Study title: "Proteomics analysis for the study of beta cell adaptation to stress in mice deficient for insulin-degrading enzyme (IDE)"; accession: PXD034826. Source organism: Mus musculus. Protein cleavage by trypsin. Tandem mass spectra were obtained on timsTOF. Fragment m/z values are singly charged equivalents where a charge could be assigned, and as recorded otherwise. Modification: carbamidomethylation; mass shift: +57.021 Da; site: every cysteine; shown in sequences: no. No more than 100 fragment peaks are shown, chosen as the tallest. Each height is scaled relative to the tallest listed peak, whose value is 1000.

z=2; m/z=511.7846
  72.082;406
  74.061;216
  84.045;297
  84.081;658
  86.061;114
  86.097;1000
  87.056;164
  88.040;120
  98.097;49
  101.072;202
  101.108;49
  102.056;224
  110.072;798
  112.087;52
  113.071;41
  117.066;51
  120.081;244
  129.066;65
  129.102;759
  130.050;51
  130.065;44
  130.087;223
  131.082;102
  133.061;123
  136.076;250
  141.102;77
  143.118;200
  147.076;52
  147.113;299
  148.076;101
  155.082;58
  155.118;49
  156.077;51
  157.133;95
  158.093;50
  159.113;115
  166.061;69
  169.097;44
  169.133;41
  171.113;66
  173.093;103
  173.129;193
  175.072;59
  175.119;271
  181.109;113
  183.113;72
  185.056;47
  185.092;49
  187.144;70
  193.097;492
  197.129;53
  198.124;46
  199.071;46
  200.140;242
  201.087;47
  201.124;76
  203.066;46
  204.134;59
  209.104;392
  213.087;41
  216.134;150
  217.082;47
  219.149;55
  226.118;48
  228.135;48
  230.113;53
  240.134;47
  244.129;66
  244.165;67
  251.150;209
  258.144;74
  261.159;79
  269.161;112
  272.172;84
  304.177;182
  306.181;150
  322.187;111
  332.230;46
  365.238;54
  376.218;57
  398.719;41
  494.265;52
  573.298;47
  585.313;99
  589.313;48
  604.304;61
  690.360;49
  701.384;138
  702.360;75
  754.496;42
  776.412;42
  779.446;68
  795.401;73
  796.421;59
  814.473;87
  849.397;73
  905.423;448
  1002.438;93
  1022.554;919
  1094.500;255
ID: HALPVETQK
Certainty: tentative, 40%
Precursor neutral mass: 1021.555 Da
Ions assigned:
- 72.082: immonium V
- 74.061: immonium T
- 84.045: immonium E-H2O
- 84.081: immonium K-NH3
- 86.097: immonium L/I
- 101.072: immonium Q
- 101.108: immonium K
- 102.056: immonium E
- 110.072: immonium H
- 129.102: y1-H2O
- 130.087: y1-NH3
- 147.113: y1
- 181.109: a2
- 209.104: b2
- 244.129: y4-H2O++
- 258.144: y2-NH3
- 304.177: b3-H2O
- 322.187: b3
- 376.218: y3
- 701.384: y6
- 814.473: y7